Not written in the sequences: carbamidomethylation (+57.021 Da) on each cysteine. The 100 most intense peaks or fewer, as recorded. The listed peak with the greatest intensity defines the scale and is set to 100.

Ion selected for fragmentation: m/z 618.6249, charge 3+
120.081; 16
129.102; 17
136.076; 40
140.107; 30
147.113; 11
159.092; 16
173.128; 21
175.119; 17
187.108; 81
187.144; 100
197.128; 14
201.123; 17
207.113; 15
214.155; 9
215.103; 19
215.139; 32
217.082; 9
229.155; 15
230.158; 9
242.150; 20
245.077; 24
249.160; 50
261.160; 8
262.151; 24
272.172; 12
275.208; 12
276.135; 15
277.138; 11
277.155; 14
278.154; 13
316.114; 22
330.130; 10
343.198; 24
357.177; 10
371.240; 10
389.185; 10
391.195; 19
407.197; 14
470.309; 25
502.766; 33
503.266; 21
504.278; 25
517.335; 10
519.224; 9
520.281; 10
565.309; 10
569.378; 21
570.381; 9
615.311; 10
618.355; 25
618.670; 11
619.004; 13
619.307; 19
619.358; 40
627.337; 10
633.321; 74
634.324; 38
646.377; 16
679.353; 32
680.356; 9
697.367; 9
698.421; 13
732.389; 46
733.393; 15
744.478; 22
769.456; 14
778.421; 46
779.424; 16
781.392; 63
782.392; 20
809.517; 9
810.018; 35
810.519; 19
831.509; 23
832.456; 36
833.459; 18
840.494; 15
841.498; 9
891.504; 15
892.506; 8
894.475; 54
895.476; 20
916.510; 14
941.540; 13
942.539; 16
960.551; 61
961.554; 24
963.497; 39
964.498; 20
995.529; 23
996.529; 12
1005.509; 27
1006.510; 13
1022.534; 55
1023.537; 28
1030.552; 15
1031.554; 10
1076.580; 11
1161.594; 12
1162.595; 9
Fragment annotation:
136.076: imm(Y)
175.119: y1
187.108: a2
215.103: b2
262.151: y2
316.114: internal DEA
330.130: b3
391.195: y3
504.278: y4
615.311: y5-H2O
633.321: y5
634.324: y5 M+1
732.389: y6
733.393: y6 M+1
916.510: y7
1030.552: y8
1031.554: y8 M+1
1161.594: y9
1162.595: y9 M+1
Call: DVDEAYMNK(prop)VELESR (0.90)
Mods: propionylation on K9 | Formula: C78H124N20O30S | Calculated monoisotopic mass: 1852.8513 Da | From protein: Keratin, type II cytoskeletal 8 (KRT8, P05787) | Residues: 199-213 | Species: Homo sapiens | Neutral mass: 1852.853 Da | Order taken from the database: D1-V2, E4-Y6

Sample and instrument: Species in the dataset: Escherichia coli and Homo sapiens. Sample conditions: strain: A549; material: cells; treatment: 4% formaldehyde fixation; dose: 1 mM labeling reagent; time: 30 min labeling; medium: Ham's F-12K with 10% FBS. Protein digestion was performed with trypsin. Spectra from Orbitrap Eclipse, fragmentation method HCD.